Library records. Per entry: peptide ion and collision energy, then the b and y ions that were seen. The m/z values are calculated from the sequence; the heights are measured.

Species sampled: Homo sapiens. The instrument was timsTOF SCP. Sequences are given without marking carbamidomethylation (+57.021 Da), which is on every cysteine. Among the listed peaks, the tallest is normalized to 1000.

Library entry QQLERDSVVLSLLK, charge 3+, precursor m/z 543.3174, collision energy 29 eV
-----
257.124/744 b2
260.197/1000 y2
287.202/930 y5²⁺
386.271/992 y7²⁺
460.313/752 y4
565.351/992 y10²⁺
573.397/775 y5
629.872/853 y11²⁺
672.465/713 y6
686.414/892 y12²⁺
750.443/690 y13²⁺
771.534/488 y7
858.566/411 y8
-----

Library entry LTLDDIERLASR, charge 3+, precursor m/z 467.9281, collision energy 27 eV
-----
422.754/551 y7²⁺
480.267/1000 y8²⁺
537.781/438 y9²⁺
594.323/457 y10²⁺
644.846/431 y11²⁺
731.416/243 y6
-----

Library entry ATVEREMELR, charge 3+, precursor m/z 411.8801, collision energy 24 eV
-----
288.203/529 y2
417.219/593 y6²⁺
417.246/402 y3
481.740/593 y7²⁺
530.261/377 b9²⁺
531.274/1000 y8²⁺
548.286/230 y4
557.304/441 b5
581.798/613 y9²⁺
677.329/534 y5
817.387/191 b7
-----

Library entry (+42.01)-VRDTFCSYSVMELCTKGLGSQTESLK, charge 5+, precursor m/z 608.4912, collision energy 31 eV
-----
411.184/513 b6²⁺
425.219/658 y8²⁺
454.700/594 b7²⁺
481.761/786 y9²⁺
574.320/850 y11²⁺
579.748/562 b9²⁺
661.330/502 b5
704.859/1000 y13²⁺
705.378/513 y6
761.401/674 y14²⁺
815.866/599 b13²⁺
946.405/294 b15²⁺
962.515/529 y9
1019.537/214 y10
1147.632/460 y11
-----

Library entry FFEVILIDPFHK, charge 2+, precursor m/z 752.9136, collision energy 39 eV
-----
284.172/407 y2
295.144/442 b2
424.187/1000 b3
431.240/301 y3
523.255/880 b4
528.293/907 y4
636.339/398 b5
643.320/588 y5
749.423/447 b6
756.404/704 y6
869.488/717 y7
982.572/526 y8
1081.641/279 y9
1210.683/425 y10
-----

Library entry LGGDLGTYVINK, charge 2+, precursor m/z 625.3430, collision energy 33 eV
-----
261.156/251 y2
343.161/251 b4
374.240/260 y3
456.245/224 b5
473.308/362 y4
614.314/137 b7
636.372/26 y5
737.419/265 y6
777.378/236 b8
794.441/1000 y7
876.446/213 b9
907.525/184 y8
989.530/143 b10
1022.552/26 y9
1079.573/198 y10
1136.595/216 y11
-----

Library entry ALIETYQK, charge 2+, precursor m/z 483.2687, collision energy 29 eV
-----
427.255/792 b4
438.235/113 y3
539.282/755 y4
668.325/840 y5
781.409/1000 y6
894.493/651 y7
-----

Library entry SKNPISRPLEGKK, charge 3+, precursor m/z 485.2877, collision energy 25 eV
-----
216.134/958 b2
330.177/815 b3
562.843/674 y10²⁺
619.864/603 y11²⁺
654.375/1000 b12²⁺
671.409/624 y6
-----

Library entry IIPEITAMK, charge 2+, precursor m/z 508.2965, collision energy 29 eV
-----
349.190/385 y3
450.238/381 y4
563.322/321 y5
692.365/321 y6
789.417/1000 y7
902.502/193 y8
-----

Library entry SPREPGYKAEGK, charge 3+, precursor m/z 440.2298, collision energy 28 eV
-----
333.177/275 y3
341.193/365 b3
404.214/815 y4
470.236/1000 b4
532.309/275 y5
567.799/360 y10²⁺
624.310/204 b6
787.373/341 b7
849.446/223 y8
-----